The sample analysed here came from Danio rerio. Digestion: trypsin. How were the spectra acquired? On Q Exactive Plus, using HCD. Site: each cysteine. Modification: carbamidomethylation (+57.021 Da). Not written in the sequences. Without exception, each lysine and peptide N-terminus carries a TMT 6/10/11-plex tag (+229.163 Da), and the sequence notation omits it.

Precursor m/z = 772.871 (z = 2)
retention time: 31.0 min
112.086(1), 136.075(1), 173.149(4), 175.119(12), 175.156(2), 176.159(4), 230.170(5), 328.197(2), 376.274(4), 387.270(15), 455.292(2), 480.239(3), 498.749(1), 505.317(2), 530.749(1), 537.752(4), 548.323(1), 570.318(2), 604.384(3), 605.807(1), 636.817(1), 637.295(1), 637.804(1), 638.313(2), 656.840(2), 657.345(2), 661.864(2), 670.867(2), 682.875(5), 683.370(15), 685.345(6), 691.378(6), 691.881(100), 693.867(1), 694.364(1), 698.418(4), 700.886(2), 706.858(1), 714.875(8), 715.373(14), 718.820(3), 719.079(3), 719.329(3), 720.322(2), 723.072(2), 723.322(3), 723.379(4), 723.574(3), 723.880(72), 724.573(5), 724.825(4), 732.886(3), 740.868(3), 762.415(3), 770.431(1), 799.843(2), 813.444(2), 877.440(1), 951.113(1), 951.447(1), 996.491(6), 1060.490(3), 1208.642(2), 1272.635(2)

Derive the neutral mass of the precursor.
Using (m/z − 1.00728) × 2, the mass is 1543.727 Da.

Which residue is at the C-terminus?
Arginine (R)

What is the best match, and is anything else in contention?
S(+79.97)RDDLM(+15.99)DLVR [0.99]

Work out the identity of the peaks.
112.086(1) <imm R-NH3>, 136.075(1) <?>, 173.149(4) <?>, 175.119(12) <y1>, 175.156(2) <?>, 176.159(4) <?>, 230.170(5) <whole tag>, 328.197(2) <?>, 376.274(4) <?>, 387.270(15) <y3>, 455.292(2) <b2-H3PO4>, 480.239(3) <?>, 498.749(1) <?>, 505.317(2) <?>, 530.749(1) <b7-H3PO4^2+>, 537.752(4) <?>, 548.323(1) <?>, 570.318(2) <b3-H3PO4>, 604.384(3) <?>, 605.807(1) <?>, 636.817(1) <b9-H3PO4^2+>, 637.295(1) <?>, 637.804(1) <?>, 638.313(2) <?>, 656.840(2) <?>, 657.345(2) <?>, 661.864(2) <?>, 670.867(2) <?>, 682.875(5) <?>, 683.370(15) <?>, 685.345(6) <b4-H3PO4>, 691.378(6) <?>, 691.881(100) <?>, 693.867(1) <?>, 694.364(1) <?>, 698.418(4) <y6-CH4SO>, 700.886(2) <?>, 706.858(1) <?>, 714.875(8) <?>, 715.373(14) <?>, 718.820(3) <?>, 719.079(3) <?>, 719.329(3) <?>, 720.322(2) <?>, 723.072(2) <?>, 723.322(3) <?>, 723.379(4) <?>, 723.574(3) <?>, 723.880(72) <precursor-H3PO4^2+>, 724.573(5) <?>, 724.825(4) <?>, 732.886(3) <?>, 740.868(3) <precursor-CH4SO^2+>, 762.415(3) <y6>, 770.431(1) <?>, 799.843(2) <?>, 813.444(2) <y7-CH4SO>, 877.440(1) <y7>, 951.113(1) <?>, 951.447(1) <?>, 996.491(6) <?>, 1060.490(3) <b7-H3PO4>, 1208.642(2) <?>, 1272.635(2) <b9-H3PO4>

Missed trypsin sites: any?
1 in total, after R2.